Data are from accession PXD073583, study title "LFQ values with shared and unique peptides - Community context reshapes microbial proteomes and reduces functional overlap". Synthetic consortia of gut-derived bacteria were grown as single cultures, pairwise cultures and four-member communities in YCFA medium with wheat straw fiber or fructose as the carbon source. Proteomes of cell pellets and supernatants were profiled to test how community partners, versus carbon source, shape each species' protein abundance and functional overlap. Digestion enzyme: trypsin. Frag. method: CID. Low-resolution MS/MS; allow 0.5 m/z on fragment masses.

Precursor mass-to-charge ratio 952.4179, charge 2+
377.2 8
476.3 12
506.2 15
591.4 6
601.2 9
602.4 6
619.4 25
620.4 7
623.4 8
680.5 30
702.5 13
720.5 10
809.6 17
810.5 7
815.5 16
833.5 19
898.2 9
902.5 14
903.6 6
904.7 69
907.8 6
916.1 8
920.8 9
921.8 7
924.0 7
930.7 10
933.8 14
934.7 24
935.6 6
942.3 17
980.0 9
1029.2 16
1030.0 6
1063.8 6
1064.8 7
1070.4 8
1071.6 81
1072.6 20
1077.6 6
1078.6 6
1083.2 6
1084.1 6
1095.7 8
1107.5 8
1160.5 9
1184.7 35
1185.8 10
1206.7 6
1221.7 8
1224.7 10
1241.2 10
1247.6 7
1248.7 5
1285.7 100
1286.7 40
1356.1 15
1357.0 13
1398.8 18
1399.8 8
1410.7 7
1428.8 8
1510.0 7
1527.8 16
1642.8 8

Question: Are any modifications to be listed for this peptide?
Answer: Yes. Modification(s): oxidation on M1.

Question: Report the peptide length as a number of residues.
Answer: 16 residues.

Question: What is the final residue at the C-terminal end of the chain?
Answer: That is lysine (K).

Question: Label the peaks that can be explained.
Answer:
377.2	y(3)
476.3	y(4)
623.4	y(5)
680.5	y(6)
809.6	y(7)
1071.6	y(9)
1184.7	y(10)
1285.7	y(11)
1398.8	y(12)
506.2	b(4)
619.4	b(5)
720.5	b(6)
833.5	b(7)
1095.7	b(9)
1224.7	b(10)
1428.8	b(12)
1527.8	b(13)
1642.8	b(14)
601.2	b(5)-H2O
702.5	b(6)-H2O
815.5	b(7)-H2O
1077.6	b(9)-H2O
1078.6	b(9)-NH3
1206.7	b(10)-H2O
1410.7	b(12)-H2O
591.4	a(5)
620.4	b(5) M+1
810.5	y(7) M+1
1072.6	y(9) M+1
1185.8	y(10) M+1
1286.7	y(11) M+1
1399.8	y(12) M+1

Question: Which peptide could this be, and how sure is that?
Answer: M[Oxidation]DDQITLDFEGFVDDK
Confidence in the match: 99%

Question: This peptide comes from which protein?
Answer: Trigger factor (tig, A0A1M6FL79, Butyrivibrio fibrisolvens), residues 162 to 177.

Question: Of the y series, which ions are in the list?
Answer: y3, y4, y5, y6, y7, y9, y10, y11 and y12.

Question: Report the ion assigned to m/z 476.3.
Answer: The peak at m/z 476.3 is y(4): the last 4 residues (VDDK), charge 1+.